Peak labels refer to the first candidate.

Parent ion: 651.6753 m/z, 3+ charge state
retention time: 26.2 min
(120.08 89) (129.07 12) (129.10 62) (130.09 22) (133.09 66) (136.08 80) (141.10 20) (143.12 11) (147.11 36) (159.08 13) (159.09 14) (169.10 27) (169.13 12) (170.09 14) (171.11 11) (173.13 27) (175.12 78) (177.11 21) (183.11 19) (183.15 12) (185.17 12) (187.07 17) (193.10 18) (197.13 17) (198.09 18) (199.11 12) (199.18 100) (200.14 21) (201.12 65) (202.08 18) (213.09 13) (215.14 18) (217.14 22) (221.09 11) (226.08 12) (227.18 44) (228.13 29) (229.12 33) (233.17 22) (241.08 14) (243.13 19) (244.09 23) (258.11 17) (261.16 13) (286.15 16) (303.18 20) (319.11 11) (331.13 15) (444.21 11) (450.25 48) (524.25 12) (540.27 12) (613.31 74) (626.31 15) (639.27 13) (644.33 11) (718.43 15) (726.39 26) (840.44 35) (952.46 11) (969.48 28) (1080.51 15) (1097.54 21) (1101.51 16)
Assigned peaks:
ion	m/z
y1	175.12
y2	303.18
y3	450.25
y4	613.31
y5	726.39
y6	840.44
y7	969.48
y8	1097.54
b2	227.18
b6	644.33
y7-NH3	952.46
y8-NH3	1080.51
b5-NH3	540.27
b6-H2O	626.31
a2	199.18
int. LS-CO	173.13
int. LS-H2O	183.11
int. VQ-CO	200.14
int. LS	201.12
int. SN	202.08
int. NE-H2O	226.08
int. VQ	228.13
int. NE	244.09
int. QE	258.11
int. SNE	331.13
int. LSNE	444.21
imm F	120.08
imm Y	136.08
Interpretation: ILSNESLVQENLYFQR
How sure: very high
Other candidates: n/a
Modified residues: none
Chemical formula: C87H137N23O28
Calculated mass: 1952.0003 Da
Error: +1.9 ppm
Bonds covered: 10 of 15
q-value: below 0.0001
Taxon: Homo sapiens
Observed mass: 1952.004 Da
Residues whose order the peaks leave open: S3-S6, L7-V8

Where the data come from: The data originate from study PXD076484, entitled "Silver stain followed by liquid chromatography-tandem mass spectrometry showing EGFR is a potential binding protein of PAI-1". Derived from Homo sapiens. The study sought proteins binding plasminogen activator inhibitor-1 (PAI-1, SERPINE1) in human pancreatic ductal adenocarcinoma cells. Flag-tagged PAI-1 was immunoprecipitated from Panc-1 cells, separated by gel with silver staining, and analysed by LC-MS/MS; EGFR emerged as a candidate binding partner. The sample: strain: Panc-1; material: pancreatic ductal adenocarcinoma cells; treatment: pull-down with bait Flag-PAI-1; extract: anti-Flag immunoprecipitate. The peptides result from digestion with trypsin. Acquisition: HCD on Q Exactive Plus.